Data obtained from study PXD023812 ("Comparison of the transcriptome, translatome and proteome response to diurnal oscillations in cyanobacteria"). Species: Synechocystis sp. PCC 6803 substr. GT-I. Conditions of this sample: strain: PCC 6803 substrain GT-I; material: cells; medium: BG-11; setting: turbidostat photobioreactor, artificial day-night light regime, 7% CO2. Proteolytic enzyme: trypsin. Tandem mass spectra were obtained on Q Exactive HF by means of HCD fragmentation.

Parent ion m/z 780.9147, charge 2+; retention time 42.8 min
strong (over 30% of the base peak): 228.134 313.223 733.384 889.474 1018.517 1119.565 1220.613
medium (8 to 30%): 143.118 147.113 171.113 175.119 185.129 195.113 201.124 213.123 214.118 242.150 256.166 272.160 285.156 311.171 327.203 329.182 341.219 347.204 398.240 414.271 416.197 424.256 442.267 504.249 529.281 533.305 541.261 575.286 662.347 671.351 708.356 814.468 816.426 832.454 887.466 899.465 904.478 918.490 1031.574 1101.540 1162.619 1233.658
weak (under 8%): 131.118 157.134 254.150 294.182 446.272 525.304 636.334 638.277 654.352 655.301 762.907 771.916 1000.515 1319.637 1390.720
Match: GLGLTTEGVAESVTAR
How sure: 99%
PTMs: none | Elemental formula: C65H113N19O25 | Theoretical neutral mass: 1559.8155 Da | Precursor mass error: -0.4 ppm | Intensity explained: 61% | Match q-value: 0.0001 | Neutral mass: 1559.815 Da | Order taken from the database: G1-L2, T14-A15
Ions assigned: y_1 = 175.12; y_3 = 347.20; y_4 = 446.27; y_5 = 533.31; y_6 = 662.35; y_7 = 733.38; y_8 = 832.45; y_9 = 889.47; y_10 = 1018.52; y_11 = 1119.57; y_12 = 1220.61; y_14 = 1390.72; b_2 = 171.11; b_3 = 228.13; b_4 = 341.22; b_5 = 442.27; y_10-H2O = 1000.52; b_5-H2O = 424.26; b_6-H2O = 525.30; b_7-H2O = 654.35; a_2 = 143.12; a_4 = 313.22; a_5 = 414.27; prec-H2O++ = 771.92; internal VT = 201.12; internal GLT-H2O = 254.15; internal GLT = 272.16